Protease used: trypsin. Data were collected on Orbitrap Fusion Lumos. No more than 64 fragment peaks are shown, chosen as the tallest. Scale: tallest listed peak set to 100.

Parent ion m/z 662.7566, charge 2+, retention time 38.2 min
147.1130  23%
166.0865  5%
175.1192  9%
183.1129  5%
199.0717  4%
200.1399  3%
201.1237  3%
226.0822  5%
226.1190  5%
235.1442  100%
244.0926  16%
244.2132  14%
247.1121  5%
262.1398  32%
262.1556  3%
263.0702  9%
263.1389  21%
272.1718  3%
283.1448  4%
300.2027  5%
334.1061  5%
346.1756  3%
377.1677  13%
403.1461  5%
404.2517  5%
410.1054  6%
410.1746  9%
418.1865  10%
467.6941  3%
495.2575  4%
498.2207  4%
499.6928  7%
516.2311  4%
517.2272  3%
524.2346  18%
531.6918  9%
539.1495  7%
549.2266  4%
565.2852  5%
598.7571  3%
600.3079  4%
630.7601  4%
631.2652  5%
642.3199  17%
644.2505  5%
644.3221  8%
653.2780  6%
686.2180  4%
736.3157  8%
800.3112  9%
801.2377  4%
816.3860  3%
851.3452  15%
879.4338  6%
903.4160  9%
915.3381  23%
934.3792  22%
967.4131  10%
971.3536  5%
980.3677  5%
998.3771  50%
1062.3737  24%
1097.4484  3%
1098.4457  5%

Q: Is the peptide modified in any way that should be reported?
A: Yes. On the peptide: oxidation on M3 and oxidation on M5.

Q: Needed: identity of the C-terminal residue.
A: Lysine, symbol K.

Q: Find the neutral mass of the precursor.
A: From (m/z − 1.00728) × 2 we get 1323.499 Da.

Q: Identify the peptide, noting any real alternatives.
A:
#1 YVM[Oxidation]DM[Oxidation]EFDDK (confidence 99%)

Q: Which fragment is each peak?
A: 147.1130 -> y(1); 235.1442 -> a(2); 247.1121 -> VM[Oxidation] internal; 262.1398 -> y(2); 263.0702 -> M[Oxidation]D internal; 263.1389 -> b(2); 346.1756 -> b(3)-CH4SO; 377.1677 -> y(3); 410.1054 -> M[Oxidation]DM[Oxidation] internal; 410.1746 -> b(3); 499.6928 -> y(8)-CH4SO^2; 524.2346 -> y(4); 531.6918 -> y(8)^2; 539.1495 -> M[Oxidation]DM[Oxidation]E internal; 630.7601 -> p-CH4SO^2; 631.2652 -> p-CH4SO^2 iso1; 653.2780 -> y(5); 736.3157 -> y(6)-CH4SO; 800.3112 -> y(6); 851.3452 -> y(7)-CH4SO; 915.3381 -> y(7); 998.3771 -> y(8)-CH4SO; 1062.3737 -> y(8); 1097.4484 -> y(9)-CH4SO

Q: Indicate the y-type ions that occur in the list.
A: y1, y2, y3, y4, y5, y6, y7 and y8.